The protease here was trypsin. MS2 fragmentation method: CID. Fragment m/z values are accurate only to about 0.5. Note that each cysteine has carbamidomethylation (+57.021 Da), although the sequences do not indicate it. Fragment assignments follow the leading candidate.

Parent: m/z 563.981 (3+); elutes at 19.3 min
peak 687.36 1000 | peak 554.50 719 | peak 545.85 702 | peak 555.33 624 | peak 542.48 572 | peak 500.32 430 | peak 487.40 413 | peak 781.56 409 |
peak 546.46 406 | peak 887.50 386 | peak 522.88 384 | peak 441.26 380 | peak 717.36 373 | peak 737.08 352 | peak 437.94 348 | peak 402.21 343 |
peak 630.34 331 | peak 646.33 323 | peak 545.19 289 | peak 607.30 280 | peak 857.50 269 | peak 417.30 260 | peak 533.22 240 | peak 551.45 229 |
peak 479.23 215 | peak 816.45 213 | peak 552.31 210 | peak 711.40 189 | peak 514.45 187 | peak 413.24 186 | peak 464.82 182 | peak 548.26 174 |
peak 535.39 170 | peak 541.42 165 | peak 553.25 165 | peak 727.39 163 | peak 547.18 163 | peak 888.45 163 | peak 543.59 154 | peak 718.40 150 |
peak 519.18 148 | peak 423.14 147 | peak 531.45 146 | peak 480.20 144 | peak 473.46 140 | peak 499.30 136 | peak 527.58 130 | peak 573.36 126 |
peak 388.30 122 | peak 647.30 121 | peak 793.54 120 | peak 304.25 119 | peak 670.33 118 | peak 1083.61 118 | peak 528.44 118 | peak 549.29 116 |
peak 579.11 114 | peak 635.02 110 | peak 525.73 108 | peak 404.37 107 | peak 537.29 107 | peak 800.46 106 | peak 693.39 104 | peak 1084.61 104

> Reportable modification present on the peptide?
No reportable modification.

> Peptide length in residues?
Its length is 17 residues.

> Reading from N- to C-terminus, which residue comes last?
That is lysine (K).

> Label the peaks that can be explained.
304.25 b6++ | 402.21 b8++ | 437.94 b9++ | 479.23 b5 | 487.40 b10++ | 522.88 b11++ | 533.22 y5 | 542.48 y11++ | 607.30 b6 | 635.02 b13-H2O++ | 646.33 y6 | 647.30 y6 M+1 | 670.33 b14-H2O++ | 687.36 b7-NH3 | 717.36 y7 | 718.40 y7 M+1 | 737.08 b15++ | 781.56 y16++ | 816.45 y8 | 887.50 y9 | 888.45 y9 M+1 | 1083.61 y11 | 1084.61 y11 M+1

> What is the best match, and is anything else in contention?
#1 KAAAHQPVAVAIEADAK (99%)

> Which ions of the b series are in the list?
b5, b6, b8, b9, b10, b11 and b15.

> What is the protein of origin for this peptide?
Uncharacterized protein (CHLRE_09g407700v5, A0A2K3DFE4), residues 258 to 274.